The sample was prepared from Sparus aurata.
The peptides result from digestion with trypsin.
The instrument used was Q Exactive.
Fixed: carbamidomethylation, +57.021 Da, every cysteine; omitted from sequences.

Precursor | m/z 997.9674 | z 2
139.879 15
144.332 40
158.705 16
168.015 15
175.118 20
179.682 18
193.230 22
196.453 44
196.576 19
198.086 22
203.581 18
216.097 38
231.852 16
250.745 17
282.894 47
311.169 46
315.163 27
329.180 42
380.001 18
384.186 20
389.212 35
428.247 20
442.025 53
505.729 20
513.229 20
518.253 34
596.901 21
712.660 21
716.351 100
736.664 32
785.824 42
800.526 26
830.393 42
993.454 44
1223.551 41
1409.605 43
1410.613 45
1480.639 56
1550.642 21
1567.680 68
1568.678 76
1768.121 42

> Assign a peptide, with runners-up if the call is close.
ISQVSAGETEYNPTENAGK (0.99)

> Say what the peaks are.
198.086: int SQ-H2O
216.097: int SQ
311.169: b3-H2O
315.163: int SQV
329.180: b3
389.212: y4
428.247: b4
513.229: int PTENA
518.253: y5
716.351: y7
830.393: y8
993.454: y9
1223.551: y11
1409.605: y13
1410.613: y13 iso1
1480.639: y14
1550.642: y15-NH3
1567.680: y15
1568.678: y15 iso1

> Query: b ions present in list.
b3 and b4.

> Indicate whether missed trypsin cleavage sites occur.
Missed cleavages: none.

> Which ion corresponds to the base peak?
The peak at m/z 716.351 is the ion y7, which here means the last 7 residues (PTENAGK), charge 1+.

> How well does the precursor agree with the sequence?
The calculated value is m/z 997.9687, and the resulting error is -1.3 ppm.